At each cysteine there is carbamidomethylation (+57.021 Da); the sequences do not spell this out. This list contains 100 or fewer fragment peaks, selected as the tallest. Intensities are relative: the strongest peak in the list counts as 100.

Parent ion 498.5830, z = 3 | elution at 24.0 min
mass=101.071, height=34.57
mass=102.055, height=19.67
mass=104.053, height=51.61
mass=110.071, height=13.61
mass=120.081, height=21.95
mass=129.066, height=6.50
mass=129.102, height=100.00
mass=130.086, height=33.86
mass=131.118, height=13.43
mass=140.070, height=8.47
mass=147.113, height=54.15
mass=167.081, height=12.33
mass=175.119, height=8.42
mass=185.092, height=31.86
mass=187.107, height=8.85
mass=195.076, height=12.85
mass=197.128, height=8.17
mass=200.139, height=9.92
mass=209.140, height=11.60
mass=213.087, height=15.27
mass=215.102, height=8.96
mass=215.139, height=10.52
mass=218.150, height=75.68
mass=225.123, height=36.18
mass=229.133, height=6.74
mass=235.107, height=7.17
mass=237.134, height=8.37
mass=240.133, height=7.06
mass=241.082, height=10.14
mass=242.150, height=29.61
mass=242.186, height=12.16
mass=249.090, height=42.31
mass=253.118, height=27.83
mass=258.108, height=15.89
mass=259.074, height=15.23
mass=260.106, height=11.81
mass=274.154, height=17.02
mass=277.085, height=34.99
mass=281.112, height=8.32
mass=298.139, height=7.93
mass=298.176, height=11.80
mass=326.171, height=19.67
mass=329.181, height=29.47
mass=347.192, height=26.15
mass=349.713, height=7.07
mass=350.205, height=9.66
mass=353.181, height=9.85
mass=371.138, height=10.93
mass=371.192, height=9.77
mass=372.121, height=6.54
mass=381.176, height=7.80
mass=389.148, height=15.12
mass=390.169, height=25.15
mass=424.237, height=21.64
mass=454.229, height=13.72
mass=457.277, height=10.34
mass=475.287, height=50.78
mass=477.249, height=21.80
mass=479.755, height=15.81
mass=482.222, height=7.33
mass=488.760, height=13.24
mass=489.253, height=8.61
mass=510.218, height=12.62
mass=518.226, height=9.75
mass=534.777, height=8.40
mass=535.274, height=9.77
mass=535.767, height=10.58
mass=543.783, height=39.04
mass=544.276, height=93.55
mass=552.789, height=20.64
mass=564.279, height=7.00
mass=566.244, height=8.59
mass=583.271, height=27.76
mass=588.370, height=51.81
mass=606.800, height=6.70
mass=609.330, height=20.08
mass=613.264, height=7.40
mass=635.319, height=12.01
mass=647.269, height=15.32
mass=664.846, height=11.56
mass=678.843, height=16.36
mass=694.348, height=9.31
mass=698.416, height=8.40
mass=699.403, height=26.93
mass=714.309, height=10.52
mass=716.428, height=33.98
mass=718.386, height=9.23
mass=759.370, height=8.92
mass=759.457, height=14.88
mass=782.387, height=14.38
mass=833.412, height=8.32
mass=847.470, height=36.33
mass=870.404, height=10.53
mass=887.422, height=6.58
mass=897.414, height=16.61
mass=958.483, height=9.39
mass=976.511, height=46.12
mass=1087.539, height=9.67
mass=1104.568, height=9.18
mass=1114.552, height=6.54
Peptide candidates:
* M[Oxidation]ELQEMQLKEAK [0.50]
* M[Oxidation]EIQEMQLKEAK [0.50]
The I/L forms fit the peaks equally well.
Measured neutral mass: 1492.727 Da
Peak annotations (best match): 147.113: y1, 218.150: y2, 347.192: y3, 475.287: y4, 588.370: y5, 716.428: y6, 847.470: y7, 424.237: y7^2, 976.511: y8, 488.760: y8^2, 1104.568: y9, 552.789: y9^2, 609.330: y10^2, 277.085: b2, 390.169: b3, 518.226: b4, 647.269: b5, 129.102: y1-18, 130.086: y1-17, 200.139: y2-18, 329.181: y3-18, 457.277: y4-18, 698.416: y6-18, 699.403: y6-17, 349.713: y6-18^2, 350.205: y6-17^2, 479.755: y8-18^2, 1087.539: y9-17, 543.783: y9-18^2, 544.276: y9-17^2, 664.846: y11-18^2, 213.087: b2-64, 259.074: b2-18, 326.171: b3-64, 454.229: b4-64, 583.271: b5-64, 714.309: b6-64, 249.090: a2, 477.249: prec-64^3, 242.150: internal LQ, 242.186: internal LK, 258.108: internal QE, 260.106: internal MQ, 353.181: internal ELQ-18, 371.138: internal QEM-18, 371.192: internal ELQ, 389.148: internal QEM, 101.071: Imm-Q, 102.055: Imm-E, 104.053: Imm-M

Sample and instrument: The sample under study is from Homo sapiens. Conditions of this sample: material: right atrium biopsy; clinical group: mitral valve regurgitation; fraction: 2. The enzyme used for digestion was trypsin. Instrument: Q Exactive, HCD.